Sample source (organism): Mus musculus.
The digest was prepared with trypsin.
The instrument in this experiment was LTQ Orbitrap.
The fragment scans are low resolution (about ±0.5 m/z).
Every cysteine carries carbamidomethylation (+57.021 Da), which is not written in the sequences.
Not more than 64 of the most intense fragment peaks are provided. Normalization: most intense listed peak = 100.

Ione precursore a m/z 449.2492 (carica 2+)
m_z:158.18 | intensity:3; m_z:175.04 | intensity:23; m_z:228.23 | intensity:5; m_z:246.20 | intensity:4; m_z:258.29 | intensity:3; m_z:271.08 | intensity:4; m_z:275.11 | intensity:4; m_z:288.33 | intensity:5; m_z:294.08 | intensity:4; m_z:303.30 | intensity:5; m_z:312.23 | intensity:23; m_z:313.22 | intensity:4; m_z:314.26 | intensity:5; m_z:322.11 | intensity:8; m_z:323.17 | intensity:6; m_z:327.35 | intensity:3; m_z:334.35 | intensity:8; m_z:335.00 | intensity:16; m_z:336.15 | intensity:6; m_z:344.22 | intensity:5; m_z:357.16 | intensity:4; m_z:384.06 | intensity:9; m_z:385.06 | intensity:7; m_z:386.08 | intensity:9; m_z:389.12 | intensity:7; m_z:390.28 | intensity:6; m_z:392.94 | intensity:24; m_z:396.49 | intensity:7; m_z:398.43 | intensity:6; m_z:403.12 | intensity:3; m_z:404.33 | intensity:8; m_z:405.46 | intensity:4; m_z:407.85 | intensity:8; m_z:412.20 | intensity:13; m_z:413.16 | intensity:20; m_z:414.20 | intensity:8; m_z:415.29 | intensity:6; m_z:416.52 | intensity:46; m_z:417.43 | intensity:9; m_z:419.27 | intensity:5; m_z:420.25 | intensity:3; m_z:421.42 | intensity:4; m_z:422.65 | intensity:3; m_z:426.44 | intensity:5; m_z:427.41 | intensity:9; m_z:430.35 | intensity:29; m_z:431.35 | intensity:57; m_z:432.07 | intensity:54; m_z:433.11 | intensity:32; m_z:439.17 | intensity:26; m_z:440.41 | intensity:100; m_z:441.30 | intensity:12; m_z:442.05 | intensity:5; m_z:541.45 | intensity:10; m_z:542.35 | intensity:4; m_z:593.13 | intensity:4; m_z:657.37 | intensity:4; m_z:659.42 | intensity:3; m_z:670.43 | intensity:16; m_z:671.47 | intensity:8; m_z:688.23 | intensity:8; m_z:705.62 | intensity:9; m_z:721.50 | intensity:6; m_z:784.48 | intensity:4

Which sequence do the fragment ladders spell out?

With m/z 449.2492 and charge 2+, the precursor has a neutral mass of 896.484 Da.

The y-ion series, read from the C-terminus, with a start of 19.018 (water plus a proton):
y1 175.04: +156.02 = R
y2 312.23: +137.19 = H
y4 541.45: +229.22 = a gap that fits D + N, or K/Q + T (order open)
y5 670.43: +128.98 = E
y6 784.48: +114.05 = N
From the last y ion up to MH+: 113.01 = L/I

With a proton (1.007) as the starting point, the b ladder from the N-terminus reads:
b2 228.23: +227.22 = a gap that fits A + R, or K/Q + V, or L/I + N (order open)
b3 357.16: +128.93 = E

From these steps alone: LNE[229.22]HR. I and L are not distinguished.

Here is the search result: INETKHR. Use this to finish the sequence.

Gap 229.22 -> TK (229.143)
The whole peptide comes to 896.483 Da, against 896.484 measured.

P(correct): 99%
Interpreted peaks:
m/z 392.94: y6++
m/z 175.04: y1
m/z 312.23: y2
m/z 670.43: y5
m/z 541.45: y4
m/z 671.47: y5 13C
m/z 228.23: b2
m/z 542.35: y4 13C
m/z 784.48: y6
m/z 357.16: b3
m/z 158.18: y1-NH3